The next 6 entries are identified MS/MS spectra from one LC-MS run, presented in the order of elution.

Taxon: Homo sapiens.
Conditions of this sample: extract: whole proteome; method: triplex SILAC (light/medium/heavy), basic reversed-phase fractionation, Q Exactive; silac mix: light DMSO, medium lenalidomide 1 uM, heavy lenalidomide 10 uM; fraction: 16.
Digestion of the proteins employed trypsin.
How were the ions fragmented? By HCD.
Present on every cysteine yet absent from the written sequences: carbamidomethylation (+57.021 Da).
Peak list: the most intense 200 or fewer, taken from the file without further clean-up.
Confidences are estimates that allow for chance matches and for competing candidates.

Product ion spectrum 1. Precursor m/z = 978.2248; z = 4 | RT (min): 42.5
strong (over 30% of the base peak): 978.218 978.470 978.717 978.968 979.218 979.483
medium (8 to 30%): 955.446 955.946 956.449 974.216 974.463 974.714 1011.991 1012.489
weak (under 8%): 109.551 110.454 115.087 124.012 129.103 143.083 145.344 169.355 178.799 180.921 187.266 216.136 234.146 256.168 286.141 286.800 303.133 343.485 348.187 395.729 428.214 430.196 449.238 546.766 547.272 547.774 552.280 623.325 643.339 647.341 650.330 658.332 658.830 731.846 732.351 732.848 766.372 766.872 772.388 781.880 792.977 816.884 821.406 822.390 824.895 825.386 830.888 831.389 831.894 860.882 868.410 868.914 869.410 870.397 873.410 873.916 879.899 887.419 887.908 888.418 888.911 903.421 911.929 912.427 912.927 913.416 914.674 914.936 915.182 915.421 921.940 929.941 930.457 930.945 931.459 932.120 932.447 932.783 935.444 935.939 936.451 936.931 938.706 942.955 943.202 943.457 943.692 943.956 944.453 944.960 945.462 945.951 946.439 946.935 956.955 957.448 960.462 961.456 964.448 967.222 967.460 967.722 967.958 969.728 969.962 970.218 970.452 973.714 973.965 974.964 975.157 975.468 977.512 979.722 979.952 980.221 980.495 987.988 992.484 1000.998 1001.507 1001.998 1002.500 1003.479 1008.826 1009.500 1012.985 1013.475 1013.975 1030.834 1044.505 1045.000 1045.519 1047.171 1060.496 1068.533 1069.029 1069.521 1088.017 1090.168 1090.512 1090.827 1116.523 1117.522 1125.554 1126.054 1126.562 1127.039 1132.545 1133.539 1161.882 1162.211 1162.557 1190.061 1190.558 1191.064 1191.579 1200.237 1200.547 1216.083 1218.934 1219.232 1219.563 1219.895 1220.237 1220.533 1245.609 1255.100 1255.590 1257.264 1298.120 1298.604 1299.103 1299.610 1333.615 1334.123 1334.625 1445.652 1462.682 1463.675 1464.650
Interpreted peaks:
234.146 → y(2) +SK
348.187 → y(3) +N
449.238 → y(4) +T
647.341 → y(6) +PT
821.406 → y(8) +SS
546.766 → y(10) 2+ +RD
1462.682 → y(14)
731.846 → y(14) 2+
824.895 → y(16) 2+ +SV
868.410 → y(17) 2+ +S
911.929 → y(18) 2+ +S
955.446 → y(19) 2+ +S
1011.991 → y(20) 2+ +L
1068.533 → y(21) 2+ +L
1125.554 → y(22) 2+ +N
1190.061 → y(23) 2+ +E
1298.120 → y(25) 2+ +SE
1333.615 → y(26) 2+ +A
932.120 → y(27) 3+ +K
1132.545 → y(32) 3+
960.462 → y(37) 4+
143.083 → b(2) +AA
256.168 → b(3) +L
428.214 → b(5) +GD
643.339 → b(7) +SK
772.388 → b(8) +E
887.419 → b(9) +D
1116.523 → b(11) +TQ
658.332 → b(13) 2+ +KA
766.372 → b(15) 2+ +SE
830.888 → b(16) 2+ +E
887.908 → b(17) 2+ +N
944.453 → b(18) 2+ +L
1000.998 → b(19) 2+ +L
1044.505 → b(20) 2+ +S
1088.017 → b(21) 2+ +S
129.103 → y(1)-H2O
216.136 → y(2)-H2O
1445.652 → y(14)-NH3
903.421 → y(18)-NH3 2+
946.439 → y(19)-H2O 2+
946.935 → y(19)-NH3 2+
1003.479 → y(20)-NH3 2+
870.397 → b(9)-NH3
970.452 → b(10)-H2O
822.390 → b(16)-NH3 2+
935.444 → b(18)-H2O 2+
935.939 → b(18)-NH3 2+
992.484 → b(19)-NH3 2+
1216.083 → b(24)-NH3 2+
115.087 → a(2)
973.714 → p-H2O 4+
973.965 → p-NH3 4+
978.218 → p 4+
286.141 → int LGD
303.133 → int TNS
658.830 → b(13) 2+ isotope
732.351 → y(14) 2+ isotope
732.848 → y(14) 2+ 2nd isotope
766.872 → b(15) 2+ isotope
831.389 → b(16) 2+ isotope
831.894 → b(16) 2+ 2nd isotope
868.914 → y(17) 2+ isotope
869.410 → y(17) 2+ 2nd isotope
888.418 → b(17) 2+ isotope
912.427 → y(18) 2+ isotope
912.927 → y(18) 2+ 2nd isotope
932.447 → y(27) 3+ isotope
932.783 → y(27) 3+ 2nd isotope
944.960 → b(18) 2+ isotope
945.462 → b(18) 2+ 2nd isotope
955.946 → y(19) 2+ isotope
956.449 → y(19) 2+ 2nd isotope
956.955 → y(19) 2+ 3rd isotope
974.216 → p-NH3 4+ isotope
974.463 → p-NH3 4+ 2nd isotope
974.714 → p-NH3 4+ 3rd isotope
978.470 → p 4+ isotope
978.717 → p 4+ 2nd isotope
978.968 → p 4+ 3rd isotope
1001.507 → b(19) 2+ isotope
1012.489 → y(20) 2+ isotope
1012.985 → y(20) 2+ 2nd isotope
1045.000 → b(20) 2+ isotope
1069.029 → y(21) 2+ isotope
1117.522 → b(11) isotope
1126.054 → y(22) 2+ isotope
1126.562 → y(22) 2+ 2nd isotope
1190.558 → y(23) 2+ isotope
1191.064 → y(23) 2+ 2nd isotope
1334.123 → y(26) 2+ isotope
1334.625 → y(26) 2+ 2nd isotope
1463.675 → y(14) isotope
Top candidate: AALGDSKEDTQKASEENLLSSSSVPSADRDSSPTTNSK - 0.99
Cleavages seen: 26 of 37

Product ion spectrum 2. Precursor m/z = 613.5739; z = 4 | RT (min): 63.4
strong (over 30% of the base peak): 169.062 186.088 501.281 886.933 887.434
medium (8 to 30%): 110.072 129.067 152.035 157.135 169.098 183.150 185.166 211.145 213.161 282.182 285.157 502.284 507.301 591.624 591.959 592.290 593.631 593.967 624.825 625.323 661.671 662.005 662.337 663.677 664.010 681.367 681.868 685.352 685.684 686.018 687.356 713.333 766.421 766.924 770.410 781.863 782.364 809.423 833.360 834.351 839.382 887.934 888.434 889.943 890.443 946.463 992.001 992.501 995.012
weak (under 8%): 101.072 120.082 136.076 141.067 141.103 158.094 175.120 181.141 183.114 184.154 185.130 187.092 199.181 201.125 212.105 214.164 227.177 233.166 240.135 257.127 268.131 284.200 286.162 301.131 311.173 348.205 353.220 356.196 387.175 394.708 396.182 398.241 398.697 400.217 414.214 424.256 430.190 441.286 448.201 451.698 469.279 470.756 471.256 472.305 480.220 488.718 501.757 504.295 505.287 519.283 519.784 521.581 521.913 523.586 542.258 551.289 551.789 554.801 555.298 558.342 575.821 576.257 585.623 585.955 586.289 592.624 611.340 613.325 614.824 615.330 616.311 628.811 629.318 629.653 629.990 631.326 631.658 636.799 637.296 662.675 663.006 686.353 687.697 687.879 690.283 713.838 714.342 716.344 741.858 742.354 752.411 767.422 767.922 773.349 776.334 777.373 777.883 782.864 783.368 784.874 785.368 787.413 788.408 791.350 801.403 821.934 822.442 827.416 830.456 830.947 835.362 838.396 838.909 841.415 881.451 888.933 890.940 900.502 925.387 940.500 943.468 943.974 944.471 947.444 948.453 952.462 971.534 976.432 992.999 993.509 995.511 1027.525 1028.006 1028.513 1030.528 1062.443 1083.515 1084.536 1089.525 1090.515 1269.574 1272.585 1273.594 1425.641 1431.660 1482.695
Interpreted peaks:
175.120 → y(1) +R
501.281 → y(4) +PQT
616.311 → y(5) +D
776.334 → y(6) +C
833.360 → y(7) +G
1083.515 → y(9) +HL
542.258 → y(9) 2+
1269.574 → y(11) +AD
713.333 → y(13) 2+ +GV
781.863 → y(14) 2+ +H
521.581 → y(14) 3+
886.933 → y(16) 2+ +PL
591.624 → y(16) 3+
943.468 → y(17) 2+ +L
992.001 → y(18) 2+ +P
661.671 → y(18) 3+
1027.525 → y(19) 2+ +A
685.352 → y(19) 3+
186.088 → b(2) +GQ
285.157 → b(3) +V
398.241 → b(4) +L
469.279 → b(5) +A
773.349 → y(14)-NH3 2+
169.062 → b(2)-NH3
268.131 → b(3)-NH3
158.094 → a(2)
441.286 → a(5)
141.103 → int AP-CO
157.135 → int LA-CO
169.098 → int AP
183.150 → int PL-CO
185.130 → int LA
185.166 → int VL-CO
211.145 → int PL
213.161 → int VL
282.182 → int LAP
284.200 → int VLA
348.205 → int PLH
504.295 → int PLHGV
558.342 → int PLPLH
101.072 → immonium Q
110.072 → immonium H
184.154 → int PL-CO isotope
187.092 → b(2) isotope
214.164 → int VL isotope
286.162 → b(3) isotope
502.284 → y(4) isotope
521.913 → y(14) 3+ isotope
591.959 → y(16) 3+ isotope
592.290 → y(16) 3+ 2nd isotope
592.624 → y(16) 3+ 3rd isotope
662.005 → y(18) 3+ isotope
662.337 → y(18) 3+ 2nd isotope
662.675 → y(18) 3+ 3rd isotope
685.684 → y(19) 3+ isotope
686.018 → y(19) 3+ 2nd isotope
686.353 → y(19) 3+ 3rd isotope
713.838 → y(13) 2+ isotope
714.342 → y(13) 2+ 2nd isotope
782.364 → y(14) 2+ isotope
782.864 → y(14) 2+ 2nd isotope
783.368 → y(14) 2+ 3rd isotope
887.434 → y(16) 2+ isotope
887.934 → y(16) 2+ 2nd isotope
888.434 → y(16) 2+ 3rd isotope
943.974 → y(17) 2+ isotope
944.471 → y(17) 2+ 2nd isotope
992.501 → y(18) 2+ isotope
992.999 → y(18) 2+ 2nd isotope
993.509 → y(18) 2+ 3rd isotope
Top candidate: GQVLAPLPLHGVADHLGCDPQTR - 0.99
Cleavages seen: 15 of 22

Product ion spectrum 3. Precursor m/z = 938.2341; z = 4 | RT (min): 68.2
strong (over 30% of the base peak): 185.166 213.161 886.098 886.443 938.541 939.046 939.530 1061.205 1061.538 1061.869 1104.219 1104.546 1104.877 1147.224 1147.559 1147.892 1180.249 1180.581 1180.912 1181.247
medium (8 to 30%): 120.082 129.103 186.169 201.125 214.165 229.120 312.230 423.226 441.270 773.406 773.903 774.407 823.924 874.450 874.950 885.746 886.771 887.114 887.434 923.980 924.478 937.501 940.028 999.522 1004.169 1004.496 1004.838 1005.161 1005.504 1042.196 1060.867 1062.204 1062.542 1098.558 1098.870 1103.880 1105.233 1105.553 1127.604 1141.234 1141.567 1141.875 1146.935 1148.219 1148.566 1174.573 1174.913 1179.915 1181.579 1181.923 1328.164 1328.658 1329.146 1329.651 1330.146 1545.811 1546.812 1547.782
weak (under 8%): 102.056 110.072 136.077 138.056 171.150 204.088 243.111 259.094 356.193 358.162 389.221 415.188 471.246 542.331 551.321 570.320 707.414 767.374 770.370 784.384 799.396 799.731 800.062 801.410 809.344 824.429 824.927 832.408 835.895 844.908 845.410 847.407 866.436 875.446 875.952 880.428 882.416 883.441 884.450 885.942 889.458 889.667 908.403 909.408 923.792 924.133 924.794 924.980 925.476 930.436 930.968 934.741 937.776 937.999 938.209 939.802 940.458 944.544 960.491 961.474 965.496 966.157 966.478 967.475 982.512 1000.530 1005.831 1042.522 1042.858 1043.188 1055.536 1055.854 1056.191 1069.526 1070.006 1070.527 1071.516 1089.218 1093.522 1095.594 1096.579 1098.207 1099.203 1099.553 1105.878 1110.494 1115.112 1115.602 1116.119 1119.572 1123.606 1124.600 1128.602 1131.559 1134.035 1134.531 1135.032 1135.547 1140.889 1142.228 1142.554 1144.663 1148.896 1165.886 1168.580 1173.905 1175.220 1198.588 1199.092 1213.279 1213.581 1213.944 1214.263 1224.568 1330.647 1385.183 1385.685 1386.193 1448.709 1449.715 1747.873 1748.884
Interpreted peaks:
423.226 → y(3) +FEK
551.321 → y(4) +K
707.414 → y(6) +GV
999.522 → y(8) +YE
1127.604 → y(9) +K
1545.811 → y(13)
773.406 → y(13) 2+
823.924 → y(14) 2+ +T
1747.873 → y(15) +T
874.450 → y(15) 2+
923.980 → y(16) 2+ +V
1069.526 → y(18) 2+ +CM
1134.035 → y(19) 2+ +E
1328.164 → y(22) 2+ +PYK
1448.709 → y(24) 2+ +QL
966.157 → y(24) 3+
1004.169 → y(25) 3+ +N
1060.867 → y(27) 3+ +GL
1103.880 → y(28) 3+ +E
1179.915 → y(30) 3+ +VE
213.161 → b(2) +LV
312.230 → b(3) +V
441.270 → b(4) +E
570.320 → b(5) +E
982.512 → b(9)
1095.594 → b(10) +L
129.103 → y(1)-H2O
965.496 → b(9)-NH3
185.166 → a(2)
201.125 → int VT
229.120 → int VE
243.111 → int NQ
259.094 → int EE
356.193 → int LNQ
358.162 → int VEE
389.221 → int PYK
102.056 → immonium E
120.082 → immonium F
136.077 → immonium Y
186.169 → a(2) isotope
214.165 → b(2) isotope
773.903 → y(13) 2+ isotope
774.407 → y(13) 2+ 2nd isotope
824.429 → y(14) 2+ isotope
824.927 → y(14) 2+ 2nd isotope
874.950 → y(15) 2+ isotope
875.446 → y(15) 2+ 2nd isotope
875.952 → y(15) 2+ 3rd isotope
924.478 → y(16) 2+ isotope
924.980 → y(16) 2+ 2nd isotope
925.476 → y(16) 2+ 3rd isotope
1000.530 → y(8) isotope
1004.496 → y(25) 3+ isotope
1004.838 → y(25) 3+ 2nd isotope
1061.205 → y(27) 3+ isotope
1061.538 → y(27) 3+ 2nd isotope
1061.869 → y(27) 3+ 3rd isotope
1104.219 → y(28) 3+ isotope
1104.546 → y(28) 3+ 2nd isotope
1104.877 → y(28) 3+ 3rd isotope
1128.602 → y(9) isotope
1134.531 → y(19) 2+ isotope
1135.032 → y(19) 2+ 2nd isotope
1180.249 → y(30) 3+ isotope
1180.581 → y(30) 3+ 2nd isotope
1180.912 → y(30) 3+ 3rd isotope
1328.658 → y(22) 2+ isotope
1546.812 → y(13) isotope
1748.884 → y(15) isotope
Top candidate: LVVEEGLNQLPYKECMVTTPTGYKYEGVKFEK - 0.99
Cleavages seen: 19 of 31

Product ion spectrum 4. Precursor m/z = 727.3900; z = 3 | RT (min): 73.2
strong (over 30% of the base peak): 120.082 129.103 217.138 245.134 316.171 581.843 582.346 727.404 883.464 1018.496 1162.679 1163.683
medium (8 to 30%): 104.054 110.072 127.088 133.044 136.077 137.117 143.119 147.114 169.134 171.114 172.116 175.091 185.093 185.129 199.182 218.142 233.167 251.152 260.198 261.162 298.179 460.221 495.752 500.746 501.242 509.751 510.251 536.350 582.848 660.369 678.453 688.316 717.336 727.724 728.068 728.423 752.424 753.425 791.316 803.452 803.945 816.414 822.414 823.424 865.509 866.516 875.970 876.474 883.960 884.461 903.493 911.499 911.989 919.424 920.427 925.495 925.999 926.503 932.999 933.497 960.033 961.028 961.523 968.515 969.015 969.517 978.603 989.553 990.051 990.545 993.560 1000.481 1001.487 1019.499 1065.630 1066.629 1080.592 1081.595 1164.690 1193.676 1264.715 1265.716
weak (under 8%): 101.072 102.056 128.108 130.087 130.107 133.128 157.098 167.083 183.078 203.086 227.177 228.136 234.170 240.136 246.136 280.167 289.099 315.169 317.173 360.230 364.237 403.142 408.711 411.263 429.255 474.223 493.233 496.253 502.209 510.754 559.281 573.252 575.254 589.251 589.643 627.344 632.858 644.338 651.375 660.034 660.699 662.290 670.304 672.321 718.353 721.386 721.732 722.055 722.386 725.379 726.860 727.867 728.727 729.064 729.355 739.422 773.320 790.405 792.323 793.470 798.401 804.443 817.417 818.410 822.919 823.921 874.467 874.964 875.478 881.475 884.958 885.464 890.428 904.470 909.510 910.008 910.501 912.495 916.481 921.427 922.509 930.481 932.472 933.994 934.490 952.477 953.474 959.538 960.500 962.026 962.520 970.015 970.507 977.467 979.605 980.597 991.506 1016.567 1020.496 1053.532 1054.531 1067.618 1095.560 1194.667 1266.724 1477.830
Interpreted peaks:
147.114 → y(1) +K
260.198 → y(2) +L
536.350 → y(4) +YI
651.375 → y(5) +D
752.424 → y(6) +T
865.509 → y(7) +L
978.603 → y(8) +L
1065.630 → y(9) +S
1162.679 → y(10) +P
581.843 → y(10) 2+
925.495 → y(16) 2+
989.553 → y(17) 2+ +K
660.034 → y(17) 3+
203.086 → b(2) +AM
460.221 → b(4) +KE
575.254 → b(5) +D
662.290 → b(6) +S
919.424 → b(8) +EK
1018.496 → b(9) +V
509.751 → b(9) 2+
129.103 → y(1)-H2O
130.087 → y(1)-NH3
773.320 → b(7)-H2O
1000.481 → b(9)-H2O
500.746 → b(9)-H2O 2+
952.477 → b(17)-NH3 2+
175.091 → a(2)
721.386 → p-H2O 3+
280.167 → int PSL-H2O
298.179 → int PSL
411.263 → int PSLL
493.233 → int LTDY
102.056 → immonium E
104.054 → immonium M
136.077 → immonium Y
130.107 → y(1)-H2O isotope
510.251 → b(9) 2+ isotope
510.754 → b(9) 2+ 2nd isotope
582.346 → y(10) 2+ isotope
582.848 → y(10) 2+ 2nd isotope
660.369 → y(17) 3+ isotope
660.699 → y(17) 3+ 2nd isotope
753.425 → y(6) isotope
866.516 → y(7) isotope
920.427 → b(8) isotope
921.427 → b(8) 2nd isotope
925.999 → y(16) 2+ isotope
926.503 → y(16) 2+ 2nd isotope
979.605 → y(8) isotope
990.051 → y(17) 2+ isotope
990.545 → y(17) 2+ 2nd isotope
1001.487 → b(9)-H2O isotope
1019.499 → b(9) isotope
1020.496 → b(9) 2nd isotope
1066.629 → y(9) isotope
1163.683 → y(10) isotope
1164.690 → y(10) 2nd isotope
Top candidate: AMKEDSEKVPSLLTDYILK - 0.90
Cleavages seen: 15 of 18

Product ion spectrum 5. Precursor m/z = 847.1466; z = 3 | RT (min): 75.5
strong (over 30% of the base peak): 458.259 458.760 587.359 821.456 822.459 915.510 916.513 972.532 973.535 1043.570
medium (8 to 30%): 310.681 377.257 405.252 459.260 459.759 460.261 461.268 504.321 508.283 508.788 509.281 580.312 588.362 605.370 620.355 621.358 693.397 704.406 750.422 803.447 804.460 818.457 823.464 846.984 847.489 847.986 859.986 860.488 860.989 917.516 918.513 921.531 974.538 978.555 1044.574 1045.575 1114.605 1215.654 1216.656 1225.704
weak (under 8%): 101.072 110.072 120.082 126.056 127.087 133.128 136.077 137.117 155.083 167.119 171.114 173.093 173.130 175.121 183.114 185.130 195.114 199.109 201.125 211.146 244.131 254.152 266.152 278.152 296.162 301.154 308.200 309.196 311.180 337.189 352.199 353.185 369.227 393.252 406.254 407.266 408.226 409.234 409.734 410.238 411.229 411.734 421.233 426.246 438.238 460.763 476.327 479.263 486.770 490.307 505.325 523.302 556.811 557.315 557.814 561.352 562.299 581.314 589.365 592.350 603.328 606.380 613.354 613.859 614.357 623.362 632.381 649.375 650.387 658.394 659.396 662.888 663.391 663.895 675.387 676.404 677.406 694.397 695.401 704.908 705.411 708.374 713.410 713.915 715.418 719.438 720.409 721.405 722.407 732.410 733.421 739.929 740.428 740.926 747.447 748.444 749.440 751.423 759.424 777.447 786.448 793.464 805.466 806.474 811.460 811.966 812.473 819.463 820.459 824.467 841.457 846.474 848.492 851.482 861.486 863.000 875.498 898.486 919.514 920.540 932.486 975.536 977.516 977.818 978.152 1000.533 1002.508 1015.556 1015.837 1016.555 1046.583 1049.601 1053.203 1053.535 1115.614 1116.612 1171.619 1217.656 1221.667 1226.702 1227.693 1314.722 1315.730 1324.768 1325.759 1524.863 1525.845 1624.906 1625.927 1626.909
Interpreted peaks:
175.121 → y(1) +R
369.227 → y(3) +PP
426.246 → y(4) +G
523.302 → y(5) +P
620.355 → y(6) +P
310.681 → y(6) 2+
721.405 → y(7) +T
818.457 → y(8) +P
409.734 → y(8) 2+
915.510 → y(9) +P
458.259 → y(9) 2+
972.532 → y(10) +G
486.770 → y(10) 2+
1043.570 → y(11) +A
1114.605 → y(12) +A
1215.654 → y(13) +T
1314.722 → y(14) +V
1524.863 → y(16) +PL
811.460 → y(17) 2+ +P
859.986 → y(18) 2+ +P
199.109 → b(2) +TP
296.162 → b(3) +P
438.238 → b(5) +AA
580.312 → b(7) +AA
693.397 → b(8) +L
750.422 → b(9) +G
821.456 → b(10) +A
1015.556 → b(12) +PP
1225.704 → b(14) +PL
1324.768 → b(15) +V
1624.906 → b(19)
352.199 → y(3)-NH3
603.328 → y(6)-NH3
898.486 → y(9)-NH3
851.482 → y(18)-NH3 2+
278.152 → b(3)-H2O
562.299 → b(7)-H2O
675.387 → b(8)-H2O
732.410 → b(9)-H2O
803.447 → b(10)-H2O
171.114 → a(2)
793.464 → a(10)
127.087 → int GP-CO
155.083 → int GP
167.119 → int PP-CO
173.093 → int TA
173.130 → int VT-CO
183.114 → int VT-H2O
185.130 → int AL
195.114 → int PP
201.125 → int VT
211.146 → int PL
244.131 → int TAA
266.152 → int PPA
301.154 → int TAAG
308.200 → int PPL
337.189 → int PPAA
353.185 → int GPPT
405.252 → int PPPL
407.266 → int PPLV
408.226 → int PPAAA
479.263 → int PPAAAA
504.321 → int PPPLV
605.370 → int PPPLVT
311.180 → y(6) 2+ isotope
406.254 → int PPPL isotope
410.238 → y(8) 2+ isotope
458.760 → y(9) 2+ isotope
459.260 → y(9) 2+ 2nd isotope
505.325 → int PPPLV isotope
581.314 → b(7) isotope
621.358 → y(6) isotope
694.397 → b(8) isotope
695.401 → b(8) 2nd isotope
722.407 → y(7) isotope
751.423 → b(9) isotope
811.966 → y(17) 2+ isotope
812.473 → y(17) 2+ 2nd isotope
819.463 → y(8) isotope
822.459 → b(10) isotope
823.464 → b(10) 2nd isotope
824.467 → b(10) 3rd isotope
860.488 → y(18) 2+ isotope
860.989 → y(18) 2+ 2nd isotope
861.486 → y(18) 2+ 3rd isotope
916.513 → y(9) isotope
917.516 → y(9) 2nd isotope
918.513 → y(9) 3rd isotope
973.535 → y(10) isotope
974.538 → y(10) 2nd isotope
975.536 → y(10) 3rd isotope
1016.555 → b(12) isotope
1044.574 → y(11) isotope
1045.575 → y(11) 2nd isotope
1046.583 → y(11) 3rd isotope
1115.614 → y(12) isotope
1116.612 → y(12) 2nd isotope
1216.656 → y(13) isotope
1217.656 → y(13) 2nd isotope
1226.702 → b(14) isotope
1315.730 → y(14) isotope
Top candidate: TPPAAAALGAPPPLVTAAGPPTPPGPPR - 0.95
Cleavages seen: 22 of 27

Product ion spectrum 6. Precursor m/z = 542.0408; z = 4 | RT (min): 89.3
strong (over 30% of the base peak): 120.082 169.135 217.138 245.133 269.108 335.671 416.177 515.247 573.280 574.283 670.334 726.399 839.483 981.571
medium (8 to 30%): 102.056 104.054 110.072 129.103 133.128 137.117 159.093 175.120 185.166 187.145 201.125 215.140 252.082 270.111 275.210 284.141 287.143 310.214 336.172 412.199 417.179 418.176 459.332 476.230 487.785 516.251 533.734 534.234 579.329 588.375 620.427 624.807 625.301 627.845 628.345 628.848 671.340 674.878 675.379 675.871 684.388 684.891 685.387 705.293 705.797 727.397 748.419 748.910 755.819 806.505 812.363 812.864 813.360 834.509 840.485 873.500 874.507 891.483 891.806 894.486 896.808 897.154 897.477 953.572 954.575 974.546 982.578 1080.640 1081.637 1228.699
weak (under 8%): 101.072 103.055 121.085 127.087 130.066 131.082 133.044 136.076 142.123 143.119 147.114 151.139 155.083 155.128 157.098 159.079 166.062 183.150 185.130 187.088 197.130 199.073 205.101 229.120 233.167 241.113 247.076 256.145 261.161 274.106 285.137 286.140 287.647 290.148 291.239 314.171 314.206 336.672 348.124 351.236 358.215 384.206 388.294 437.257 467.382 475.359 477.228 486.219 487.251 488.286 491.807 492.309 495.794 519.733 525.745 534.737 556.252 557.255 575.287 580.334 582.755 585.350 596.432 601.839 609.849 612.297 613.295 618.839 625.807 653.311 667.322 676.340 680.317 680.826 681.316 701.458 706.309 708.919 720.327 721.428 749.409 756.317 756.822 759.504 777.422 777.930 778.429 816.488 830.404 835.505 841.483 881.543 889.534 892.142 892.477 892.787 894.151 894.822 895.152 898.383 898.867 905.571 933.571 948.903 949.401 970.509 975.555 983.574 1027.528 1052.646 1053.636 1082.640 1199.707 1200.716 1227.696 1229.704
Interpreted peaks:
175.120 → y(1) +R
290.148 → y(2) +D
476.230 → y(3) +W
573.280 → y(4) +P
287.143 → y(4) 2+
670.334 → y(5) +P
335.671 → y(5) 2+
627.845 → y(10) 2+
684.388 → y(11) 2+ +L
777.422 → y(12) 2+ +W
269.108 → b(2) +MH
416.177 → b(3) +F
515.247 → b(4) +V
612.297 → b(5) +P
674.878 → b(11) 2+
556.252 → y(4)-NH3
653.311 → y(5)-NH3
618.839 → y(10)-H2O 2+
675.379 → y(11)-H2O 2+
675.871 → y(11)-NH3 2+
241.113 → a(2)
487.251 → a(4)
169.135 → int VP-CO
185.130 → int LA
197.130 → int VP
233.167 → int IF-CO
256.145 → int PW-CO
261.161 → int IF
284.141 → int PW
285.137 → int HF
358.215 → int PIF
384.206 → int HFV
104.054 → immonium M
110.072 → immonium H
120.082 → immonium F
159.093 → immonium W
121.085 → immonium F isotope
270.111 → b(2) isotope
286.140 → int HF isotope
287.647 → y(4) 2+ isotope
336.172 → y(5) 2+ isotope
336.672 → y(5) 2+ 2nd isotope
417.179 → b(3) isotope
516.251 → b(4) isotope
557.255 → y(4)-NH3 isotope
574.283 → y(4) isotope
575.287 → y(4) 2nd isotope
613.295 → b(5) isotope
628.345 → y(10) 2+ isotope
628.848 → y(10) 2+ 2nd isotope
671.340 → y(5) isotope
684.891 → y(11) 2+ isotope
685.387 → y(11) 2+ 2nd isotope
777.930 → y(12) 2+ isotope
778.429 → y(12) 2+ 2nd isotope
Top candidate: MHFVPWLARPIFPPWDR - 0.99
Cleavages seen: 12 of 16